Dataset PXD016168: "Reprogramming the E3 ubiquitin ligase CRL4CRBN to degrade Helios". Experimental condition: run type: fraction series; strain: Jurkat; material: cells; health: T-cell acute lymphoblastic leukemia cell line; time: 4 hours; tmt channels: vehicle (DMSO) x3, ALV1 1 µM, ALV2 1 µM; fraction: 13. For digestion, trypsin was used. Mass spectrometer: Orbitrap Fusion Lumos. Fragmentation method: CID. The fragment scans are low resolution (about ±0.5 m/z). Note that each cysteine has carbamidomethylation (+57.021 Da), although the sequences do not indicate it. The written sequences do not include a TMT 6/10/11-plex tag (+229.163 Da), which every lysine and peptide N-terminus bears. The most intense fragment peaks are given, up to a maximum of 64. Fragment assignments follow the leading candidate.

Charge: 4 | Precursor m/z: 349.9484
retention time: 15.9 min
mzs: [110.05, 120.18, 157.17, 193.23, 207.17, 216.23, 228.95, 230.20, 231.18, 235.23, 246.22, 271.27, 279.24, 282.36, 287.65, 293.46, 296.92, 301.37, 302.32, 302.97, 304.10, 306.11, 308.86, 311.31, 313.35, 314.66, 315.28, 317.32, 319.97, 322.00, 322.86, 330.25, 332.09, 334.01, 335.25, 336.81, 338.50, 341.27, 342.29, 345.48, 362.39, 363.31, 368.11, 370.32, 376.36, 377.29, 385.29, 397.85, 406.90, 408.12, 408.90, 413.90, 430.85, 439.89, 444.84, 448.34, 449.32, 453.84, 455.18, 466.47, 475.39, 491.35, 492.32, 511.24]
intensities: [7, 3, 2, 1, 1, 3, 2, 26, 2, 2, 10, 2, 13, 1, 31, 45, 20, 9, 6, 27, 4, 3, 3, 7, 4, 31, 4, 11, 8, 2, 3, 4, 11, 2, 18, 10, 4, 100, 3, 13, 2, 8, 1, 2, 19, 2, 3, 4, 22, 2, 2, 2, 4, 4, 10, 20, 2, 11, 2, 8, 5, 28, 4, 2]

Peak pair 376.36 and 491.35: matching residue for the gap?
Delta = 114.99; match: aspartate (D) (residue mass 115.03).

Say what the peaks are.
y1 376.36
y2 491.35
y2^2+ 246.22
y3^2+ 314.66
y4^2+ 363.31
y5^2+ 406.90
y6^2+ 475.39
b1 301.37
b2 448.34
b3^2+ 293.46
b4^2+ 336.81
b6^2+ 453.84
b7^3+ 341.27
b6-H2O^2+ 444.84
immonium H 110.05
immonium F 120.18
y1 iso1 377.29
b2 iso1 449.32
y2 iso1 492.32

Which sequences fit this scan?
1. AFHSPHDK - 0.99

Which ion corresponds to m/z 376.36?
m/z: 376.36 | Ion: y1 | Description: the last residue (K), charge 1+